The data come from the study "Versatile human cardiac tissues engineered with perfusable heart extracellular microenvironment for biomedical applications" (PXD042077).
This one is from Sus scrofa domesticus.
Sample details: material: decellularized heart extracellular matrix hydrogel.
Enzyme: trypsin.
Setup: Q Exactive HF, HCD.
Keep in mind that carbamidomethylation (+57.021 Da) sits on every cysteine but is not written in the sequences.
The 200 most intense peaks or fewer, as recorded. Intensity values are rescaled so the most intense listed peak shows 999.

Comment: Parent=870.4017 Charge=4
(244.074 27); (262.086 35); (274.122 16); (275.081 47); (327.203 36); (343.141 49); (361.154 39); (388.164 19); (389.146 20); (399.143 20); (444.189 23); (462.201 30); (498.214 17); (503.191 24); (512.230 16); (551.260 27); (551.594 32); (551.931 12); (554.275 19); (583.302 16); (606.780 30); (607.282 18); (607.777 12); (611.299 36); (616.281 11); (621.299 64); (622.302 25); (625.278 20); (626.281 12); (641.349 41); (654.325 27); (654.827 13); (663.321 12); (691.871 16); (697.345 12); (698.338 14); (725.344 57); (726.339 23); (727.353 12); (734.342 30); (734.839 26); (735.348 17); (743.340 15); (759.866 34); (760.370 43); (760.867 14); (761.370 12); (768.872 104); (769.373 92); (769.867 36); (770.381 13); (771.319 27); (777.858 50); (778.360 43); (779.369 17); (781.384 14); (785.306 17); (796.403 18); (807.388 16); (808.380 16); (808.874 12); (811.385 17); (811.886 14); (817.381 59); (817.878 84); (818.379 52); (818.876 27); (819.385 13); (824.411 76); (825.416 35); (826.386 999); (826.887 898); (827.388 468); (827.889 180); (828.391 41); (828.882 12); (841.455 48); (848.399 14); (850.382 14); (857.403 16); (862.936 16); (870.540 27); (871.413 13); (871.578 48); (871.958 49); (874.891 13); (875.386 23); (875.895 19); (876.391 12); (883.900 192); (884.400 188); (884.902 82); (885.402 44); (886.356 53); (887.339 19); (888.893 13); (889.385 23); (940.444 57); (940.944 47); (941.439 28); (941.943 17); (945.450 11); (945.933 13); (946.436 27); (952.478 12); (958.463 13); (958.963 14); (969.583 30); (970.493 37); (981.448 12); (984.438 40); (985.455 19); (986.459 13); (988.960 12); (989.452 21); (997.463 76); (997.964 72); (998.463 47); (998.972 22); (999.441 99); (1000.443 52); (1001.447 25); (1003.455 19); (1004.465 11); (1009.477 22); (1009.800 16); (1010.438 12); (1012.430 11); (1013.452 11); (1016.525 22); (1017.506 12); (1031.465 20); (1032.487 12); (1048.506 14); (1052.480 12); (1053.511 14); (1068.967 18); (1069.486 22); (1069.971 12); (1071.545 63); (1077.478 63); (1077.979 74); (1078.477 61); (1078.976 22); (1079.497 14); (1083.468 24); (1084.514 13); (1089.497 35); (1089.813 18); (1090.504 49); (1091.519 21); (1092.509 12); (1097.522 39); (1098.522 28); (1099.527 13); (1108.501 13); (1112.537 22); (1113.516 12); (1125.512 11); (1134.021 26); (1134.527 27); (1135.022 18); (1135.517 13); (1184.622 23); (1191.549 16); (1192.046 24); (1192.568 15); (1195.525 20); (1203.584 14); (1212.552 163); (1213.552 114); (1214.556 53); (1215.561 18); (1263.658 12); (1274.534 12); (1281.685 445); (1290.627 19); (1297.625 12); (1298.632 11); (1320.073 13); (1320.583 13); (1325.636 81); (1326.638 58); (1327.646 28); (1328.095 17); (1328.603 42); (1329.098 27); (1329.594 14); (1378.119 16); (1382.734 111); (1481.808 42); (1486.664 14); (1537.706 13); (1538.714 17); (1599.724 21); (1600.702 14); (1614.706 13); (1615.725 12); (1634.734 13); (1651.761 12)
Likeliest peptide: NVLTCHVCLDICNIDPSCSLGSWRPSFRD
Est. probability: 99%
Chemical formula: C146H228N44O47S4 | Measured neutral mass: 3477.578 Da | Termini: one end was not made by the enzyme | Order taken from the database: N1-L3, T4-H6, S19-L20, G21-R24, P25-D29
Assignments: 826.386 = y14++, 826.887 = y14++ 13C, 827.388 = y14++ 13C2, 883.900 = y15++, 884.400 = y15++ 13C, 827.889 = y14++ 13C3, 1212.552 = b10, 1213.552 = b10 13C, 817.878 = y14-NH3++, 884.902 = y15++ 13C2, 1325.636 = b11, 824.411 = b7, 997.463 = y17++, 1077.979 = y18++ 13C, 997.964 = y17++ 13C, 621.299 = y5, 1077.478 = y18++, 1078.477 = y18++ 13C2, 817.381 = y14-H2O++, 1326.638 = b11 13C, 940.444 = y16++, 725.344 = b6, 1214.556 = b10 13C2, 818.379 = y14-NH3++ 13C, 777.858 = y13++, 343.141 = internal CSL-H2O, 1090.504 = y9-NH3, 940.944 = y16++ 13C, 275.081 = internal CN, 998.463 = y17++ 13C2, 885.402 = y15++ 13C3, 760.370 = y6-NH3, 778.360 = y13++ 13C, 1328.603 = y22++ 13C, 984.438 = b8, 361.154 = internal CSL, 1097.522 = b9, 327.203 = b3, 262.086 = internal TC, 825.416 = b7 13C, 551.594 = y14+++ 13C, 734.342 = y12++, 606.780 = b10++, 941.439 = y16++ 13C2, 1098.522 = b9 13C, 1327.646 = b11 13C2, 551.260 = y14+++, 244.074 = internal TC-H2O, 1134.527 = y19++ 13C, 1329.098 = y22++ 13C2, 818.876 = y14-NH3++ 13C2, 654.325 = y11++, 734.839 = y12++ 13C, 1134.021 = y19++, 622.302 = y5 13C, 503.191 = internal DICN, 875.386 = y15-NH3++, 998.972 = y17++ 13C3, 1078.976 = y18++ 13C3, 1599.724 = b13, 1195.525 = b10-NH3, 399.143 = internal TCH, 1290.627 = y11-NH3, 875.895 = y15-NH3++ 13C, 388.164 = internal ICN, 554.275 = y9++, 607.282 = b10++ 13C, 1135.022 = y19++ 13C2, 1215.561 = b10 13C3, 1068.967 = y18-NH3++, 1328.095 = y22++, 941.943 = y16++ 13C3, 498.214 = internal TCHV, 512.230 = internal LTCH, 807.388 = b7-NH3, 274.122 = internal CL, 743.340 = b12++, 1329.594 = y22++ 13C3, 1203.584 = y10-NH3, 1634.734 = y14-NH3, 874.891 = y15-H2O++, 1135.517 = y19++ 13C3, 1099.527 = b9 13C2, 654.827 = y11++ 13C, 988.960 = y17-NH3++, 761.370 = y6-NH3 13C, 551.931 = y14+++ 13C2, 876.391 = y15-NH3++ 13C2, 663.321 = b11++, 697.345 = a6, 1651.761 = y14, 1125.512 = y19-NH3++